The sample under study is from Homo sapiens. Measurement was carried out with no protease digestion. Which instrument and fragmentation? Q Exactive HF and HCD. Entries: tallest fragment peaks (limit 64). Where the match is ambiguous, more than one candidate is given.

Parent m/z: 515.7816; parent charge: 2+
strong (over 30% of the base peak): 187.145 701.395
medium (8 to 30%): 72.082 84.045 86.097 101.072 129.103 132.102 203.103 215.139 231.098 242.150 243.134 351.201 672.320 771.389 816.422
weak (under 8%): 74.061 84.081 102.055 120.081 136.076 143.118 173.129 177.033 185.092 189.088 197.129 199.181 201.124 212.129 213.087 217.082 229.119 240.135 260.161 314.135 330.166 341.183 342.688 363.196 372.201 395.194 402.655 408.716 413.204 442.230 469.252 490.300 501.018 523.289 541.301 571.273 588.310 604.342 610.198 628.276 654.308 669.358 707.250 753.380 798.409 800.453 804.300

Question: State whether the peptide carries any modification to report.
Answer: None to report.

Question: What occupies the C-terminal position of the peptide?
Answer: Leucine or isoleucine (L/I)

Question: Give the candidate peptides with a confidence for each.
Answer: TIDPNTRTL (prob. 0.99)

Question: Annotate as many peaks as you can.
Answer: [(132.102, "y1"), (490.300, "y4"), (604.342, "y5"), (701.395, "y6"), (351.201, "y6 2+"), (816.422, "y7"), (408.716, "y7 2+"), (215.139, "b2"), (330.166, "b3"), (798.409, "b7"), (342.688, "y6-NH3 2+"), (197.129, "b2-H2O"), (74.061, "a1"), (187.145, "a2"), (185.092, "int DP-CO"), (201.124, "int ID-CO"), (213.087, "int DP"), (229.119, "int ID"), (372.201, "int NTR"), (469.252, "int PNTR"), (86.097, "L/I immonium")]

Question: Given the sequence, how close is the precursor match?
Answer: That is an error of +3.1 ppm, since the calculated m/z is 515.7800.